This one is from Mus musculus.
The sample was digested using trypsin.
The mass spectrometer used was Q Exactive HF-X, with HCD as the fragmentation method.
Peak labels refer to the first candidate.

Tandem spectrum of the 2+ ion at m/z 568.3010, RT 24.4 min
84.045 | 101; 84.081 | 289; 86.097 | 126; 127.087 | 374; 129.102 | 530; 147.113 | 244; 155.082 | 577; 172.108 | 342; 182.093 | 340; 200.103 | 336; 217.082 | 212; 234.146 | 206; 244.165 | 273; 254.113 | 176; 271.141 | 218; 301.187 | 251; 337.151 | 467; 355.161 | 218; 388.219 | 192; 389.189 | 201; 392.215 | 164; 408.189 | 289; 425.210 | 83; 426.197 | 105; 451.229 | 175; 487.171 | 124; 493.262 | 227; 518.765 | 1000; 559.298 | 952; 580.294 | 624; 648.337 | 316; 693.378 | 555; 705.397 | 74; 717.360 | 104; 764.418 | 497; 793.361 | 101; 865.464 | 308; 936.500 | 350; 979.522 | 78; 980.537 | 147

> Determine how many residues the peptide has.
12 amino acid residues.

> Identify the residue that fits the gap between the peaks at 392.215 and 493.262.
The gap comes to 101.047. The residue that fits is threonine (T), residue mass 101.048.

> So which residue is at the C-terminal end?
Lysine [K].

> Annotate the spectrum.
147.113 (y1) | 234.146 (y2) | 392.215 (y4) | 493.262 (y5) | 580.294 (y6) | 693.378 (y7) | 764.418 (y8) | 865.464 (y9) | 936.500 (y10) | 200.103 (b2) | 271.141 (b3) | 129.102 (y1-H2O) | 182.093 (b2-H2O) | 254.113 (b3-NH3) | 355.161 (b4-NH3) | 426.197 (b5-NH3) | 172.108 (a2) | 559.298 (parent-H2O^2+) | 84.045 (Q-NH3 immonium) | 84.081 (K-NH3 immonium) | 86.097 (L/I immonium)

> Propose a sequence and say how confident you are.
QAATALSTGTSK
Confidence: 99%

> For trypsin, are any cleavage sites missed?
No.

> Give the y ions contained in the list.
y1, y2, y4, y5, y6, y7, y8, y9 and y10.

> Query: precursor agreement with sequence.
Calculation gives m/z 568.3013, hence an error of -0.5 ppm.